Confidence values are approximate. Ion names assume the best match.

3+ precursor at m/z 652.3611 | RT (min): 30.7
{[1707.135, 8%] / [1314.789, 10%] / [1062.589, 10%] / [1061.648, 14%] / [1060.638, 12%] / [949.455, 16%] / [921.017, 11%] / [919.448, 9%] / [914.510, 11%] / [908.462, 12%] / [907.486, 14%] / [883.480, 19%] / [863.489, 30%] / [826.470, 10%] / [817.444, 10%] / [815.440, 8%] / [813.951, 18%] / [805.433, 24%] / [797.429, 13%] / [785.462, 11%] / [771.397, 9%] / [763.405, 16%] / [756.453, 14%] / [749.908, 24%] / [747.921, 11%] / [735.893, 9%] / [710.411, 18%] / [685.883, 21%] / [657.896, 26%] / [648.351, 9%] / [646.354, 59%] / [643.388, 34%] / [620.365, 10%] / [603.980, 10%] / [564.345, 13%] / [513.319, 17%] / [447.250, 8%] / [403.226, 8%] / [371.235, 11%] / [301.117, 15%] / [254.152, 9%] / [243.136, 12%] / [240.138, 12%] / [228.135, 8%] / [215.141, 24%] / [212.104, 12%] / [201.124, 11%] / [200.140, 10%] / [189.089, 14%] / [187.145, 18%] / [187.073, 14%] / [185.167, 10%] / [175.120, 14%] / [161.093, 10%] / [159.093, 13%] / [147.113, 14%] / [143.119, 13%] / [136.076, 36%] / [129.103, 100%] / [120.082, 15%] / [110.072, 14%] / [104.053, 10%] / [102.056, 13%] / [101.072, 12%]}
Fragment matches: y1 147.113 | y8^2 513.319 | y10^2 620.365 | y11^2 685.883 | y12^2 749.908 | y13^2 813.951 | y14^2 863.489 | y1-H2O 129.103 | y13-NH3^2 805.433 | b2-H2O 212.104 | a1 101.072 | precursor-H2O^3 646.354 | imm(E) 102.056 | imm(M) 104.053
Candidate: QTVQQMVDQVLRRPEK (0.90)
Monoisotopic mass: 1954.0418 Da
Mass error: +10.0 ppm
Intensity explained: 35%
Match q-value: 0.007
From protein: UvrABC system protein A (uvrA, A0A8S0Y1N1)
Residues: 132-147
Measured neutral mass: 1954.061 Da
Residues the ladder does not order: Q1-T2, V7-D8, Q9-E15

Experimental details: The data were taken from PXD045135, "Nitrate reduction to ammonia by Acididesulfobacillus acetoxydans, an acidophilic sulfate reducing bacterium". Taxonomy: Acididesulfobacillus acetoxydans. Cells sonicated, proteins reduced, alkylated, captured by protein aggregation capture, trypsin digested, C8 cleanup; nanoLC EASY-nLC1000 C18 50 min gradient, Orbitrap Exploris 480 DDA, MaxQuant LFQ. Sample conditions: strain: DSM 29876; material: cells; medium: anoxic basal medium with glycerol and yeast extract; time: mid-exponential phase; treatment: nitrate as electron acceptor (20 mM nitrate). The proteins had been digested by trypsin. Spectra were acquired by HCD fragmentation; the instrument was Orbitrap Exploris 480.